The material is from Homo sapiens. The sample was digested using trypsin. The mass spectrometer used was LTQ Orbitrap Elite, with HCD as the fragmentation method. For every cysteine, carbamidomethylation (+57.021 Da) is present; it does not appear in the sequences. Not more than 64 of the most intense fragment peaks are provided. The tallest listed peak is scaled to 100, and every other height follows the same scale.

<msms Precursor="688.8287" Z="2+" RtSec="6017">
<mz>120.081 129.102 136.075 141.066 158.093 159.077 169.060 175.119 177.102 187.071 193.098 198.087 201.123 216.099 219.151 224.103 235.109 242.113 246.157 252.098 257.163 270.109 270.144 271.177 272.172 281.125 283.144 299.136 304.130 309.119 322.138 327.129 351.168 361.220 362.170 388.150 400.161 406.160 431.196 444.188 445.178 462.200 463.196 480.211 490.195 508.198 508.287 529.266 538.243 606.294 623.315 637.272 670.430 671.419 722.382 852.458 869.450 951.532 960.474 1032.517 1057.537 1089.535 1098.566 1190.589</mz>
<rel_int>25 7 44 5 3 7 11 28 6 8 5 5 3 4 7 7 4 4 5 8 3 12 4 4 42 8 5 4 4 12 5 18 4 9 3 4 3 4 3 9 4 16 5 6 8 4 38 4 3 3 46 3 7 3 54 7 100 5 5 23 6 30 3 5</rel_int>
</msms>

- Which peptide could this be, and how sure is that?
  EGTGYFVDFSVR, 99%

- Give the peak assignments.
  120.081 → imm(F)
136.075 → imm(Y)
158.093 → y1-NH3
159.077 → a2
169.060 → b2-H2O
175.119 → y1
187.071 → b2
198.087 → int(GTG-H2O)
216.099 → int(GTG)
235.109 → int(FS)
257.163 → y2-NH3
270.109 → b3-H2O
304.130 → int(TGY-H2O)
322.138 → int(TGY)
327.129 → b4-H2O
361.220 → y3
362.170 → int(FVD)
480.211 → a5
490.195 → b5-H2O
508.198 → b5
508.287 → y4
623.315 → y5
722.382 → y6
869.450 → y7
1032.517 → y8
1089.535 → y9
1190.589 → y10

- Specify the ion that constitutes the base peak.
  m/z 869.450 = y7; the last 7 residues (FVDFSVR), charge 1+.

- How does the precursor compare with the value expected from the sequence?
  By calculation the m/z is 688.8277, which means an error of +1.5 ppm.